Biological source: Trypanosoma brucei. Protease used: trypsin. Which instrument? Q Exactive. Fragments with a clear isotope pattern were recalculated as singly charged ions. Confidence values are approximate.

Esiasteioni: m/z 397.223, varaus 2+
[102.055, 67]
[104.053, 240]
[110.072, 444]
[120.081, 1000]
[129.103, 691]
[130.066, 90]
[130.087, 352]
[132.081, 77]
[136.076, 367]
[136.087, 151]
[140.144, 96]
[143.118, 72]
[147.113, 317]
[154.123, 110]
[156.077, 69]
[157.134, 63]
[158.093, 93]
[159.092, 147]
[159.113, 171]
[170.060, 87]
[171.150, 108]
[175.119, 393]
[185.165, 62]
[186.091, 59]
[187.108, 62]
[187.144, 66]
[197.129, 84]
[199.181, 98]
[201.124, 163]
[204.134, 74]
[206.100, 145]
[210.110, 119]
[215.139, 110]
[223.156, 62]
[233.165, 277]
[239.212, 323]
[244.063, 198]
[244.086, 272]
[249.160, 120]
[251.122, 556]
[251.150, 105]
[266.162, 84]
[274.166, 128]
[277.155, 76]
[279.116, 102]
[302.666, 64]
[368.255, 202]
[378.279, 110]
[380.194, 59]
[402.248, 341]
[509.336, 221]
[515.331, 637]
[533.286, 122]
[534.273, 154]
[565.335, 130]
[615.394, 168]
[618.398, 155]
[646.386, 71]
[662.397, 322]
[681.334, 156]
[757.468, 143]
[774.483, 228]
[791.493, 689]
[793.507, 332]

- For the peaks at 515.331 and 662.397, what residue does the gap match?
  Here the gap is 147.066, a match for phenylalanine (F) with its residue mass of 147.068.

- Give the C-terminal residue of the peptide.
  R, arginine.

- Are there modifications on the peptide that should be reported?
  None to report.

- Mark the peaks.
  175.119 → y1 +R
402.248 → y4 +GGL
515.331 → y5 +I
662.397 → y6 +F
279.116 → b2 +MF
158.093 → y1-17
251.122 → a2
104.053 → imm M
120.081 → imm F

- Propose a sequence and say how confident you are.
  MFIGGLR, 0.95

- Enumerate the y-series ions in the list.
  y1, y4, y5 and y6.

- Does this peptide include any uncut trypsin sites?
  There are none.

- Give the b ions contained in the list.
  b2.

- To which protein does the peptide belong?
  RRM domain-containing protein (Tb11.02.0410, Q386M2), residues 159 to 165.